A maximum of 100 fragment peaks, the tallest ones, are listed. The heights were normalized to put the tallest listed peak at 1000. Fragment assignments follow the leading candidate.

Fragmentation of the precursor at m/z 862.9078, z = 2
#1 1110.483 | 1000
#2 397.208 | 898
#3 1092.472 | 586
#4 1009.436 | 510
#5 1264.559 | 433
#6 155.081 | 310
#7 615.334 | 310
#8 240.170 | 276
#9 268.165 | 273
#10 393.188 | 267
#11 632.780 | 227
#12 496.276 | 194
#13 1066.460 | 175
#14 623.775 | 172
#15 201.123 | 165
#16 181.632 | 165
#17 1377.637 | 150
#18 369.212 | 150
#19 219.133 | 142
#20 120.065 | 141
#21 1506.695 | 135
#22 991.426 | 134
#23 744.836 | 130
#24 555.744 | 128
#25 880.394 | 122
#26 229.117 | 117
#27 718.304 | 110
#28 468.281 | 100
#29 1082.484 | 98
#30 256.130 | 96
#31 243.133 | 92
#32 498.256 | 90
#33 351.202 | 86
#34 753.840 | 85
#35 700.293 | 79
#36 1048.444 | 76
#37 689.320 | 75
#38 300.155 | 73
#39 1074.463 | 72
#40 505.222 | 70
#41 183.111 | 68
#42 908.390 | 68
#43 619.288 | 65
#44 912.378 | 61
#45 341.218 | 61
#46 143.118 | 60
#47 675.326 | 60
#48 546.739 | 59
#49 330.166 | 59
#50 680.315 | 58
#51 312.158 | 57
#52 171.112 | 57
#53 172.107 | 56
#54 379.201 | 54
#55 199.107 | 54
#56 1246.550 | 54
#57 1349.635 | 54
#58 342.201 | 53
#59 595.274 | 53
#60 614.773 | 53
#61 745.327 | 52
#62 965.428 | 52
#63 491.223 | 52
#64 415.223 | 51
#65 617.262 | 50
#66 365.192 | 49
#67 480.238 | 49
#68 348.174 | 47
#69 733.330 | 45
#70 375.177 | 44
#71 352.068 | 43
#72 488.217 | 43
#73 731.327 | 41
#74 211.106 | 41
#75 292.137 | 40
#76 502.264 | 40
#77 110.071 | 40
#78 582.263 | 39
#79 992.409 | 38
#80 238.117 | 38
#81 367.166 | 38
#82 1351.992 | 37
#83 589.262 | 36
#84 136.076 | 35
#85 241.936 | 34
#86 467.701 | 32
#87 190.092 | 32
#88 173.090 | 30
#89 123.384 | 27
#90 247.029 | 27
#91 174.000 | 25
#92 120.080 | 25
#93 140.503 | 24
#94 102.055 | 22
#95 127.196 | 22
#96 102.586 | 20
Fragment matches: 120.065 [y1]; 219.133 [y2]; 348.174 [y3]; 615.334 [y6]; 199.107 [b2]; 256.130 [b3]; 393.188 [b4]; 619.288 [b6]; 733.330 [b7]; 880.394 [b8]; 1009.436 [b9]; 505.222 [b9++]; 1110.483 [b10]; 555.744 [b10++]; 1264.559 [b12]; 632.780 [b12++]; 1377.637 [b13]; 689.320 [b13++]; 1506.695 [b14]; 753.840 [b14++]; 102.055 [y1-H2O]; 201.123 [y2-H2O]; 330.166 [y3-H2O]; 238.117 [b3-H2O]; 375.177 [b4-H2O]; 991.426 [b9-H2O]; 992.409 [b9-NH3]; 1092.472 [b10-H2O]; 546.739 [b10-H2O++]; 595.274 [b11-H2O++]; 1246.550 [b12-H2O]; 623.775 [b12-H2O++]; 680.315 [b13-H2O++]; 744.836 [b14-H2O++]; 745.327 [b14-NH3++]; 171.112 [a2]; 365.192 [a4]; 1082.484 [a10]; 155.081 [int PG]; 211.106 [int EV-H2O]; 229.117 [int EV]; 243.133 [int IE]; 268.165 [int PGI]; 300.155 [int GIE]; 342.201 [int IEV]; 369.212 [int TPGI]; 397.208 [int PGIE]; 488.217 [int PENF]; 496.276 [int PGIEV]; 718.304 [int PENFET]; 110.071 [imm. H]; 120.080 [imm. F]
Match: TPGHPENFETPGIEVT
Chance of being right: 0.99
Elemental formula: C76H113N19O27; Precursor mass error: -2.5 ppm; Matched intensity: 76%; Bond coverage: 12 of 15; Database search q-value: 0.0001; Observed mass: 1723.801 Da; Specificity: one end was not made by the enzyme; Order not fixed by the main ion series: T1-P2, P5-E6, P11-G12

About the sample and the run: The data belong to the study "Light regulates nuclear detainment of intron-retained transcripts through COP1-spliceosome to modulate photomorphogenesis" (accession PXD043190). Taxonomy: Arabidopsis thaliana. Conditions of this sample: genotype: DCS1 overexpression (YFP tag); treatment: immunoprecipitation bait DCS1 (YFP tag). Protease for the digest: trypsin. Peptides were fragmented with HCD and the spectra were recorded on Orbitrap Fusion.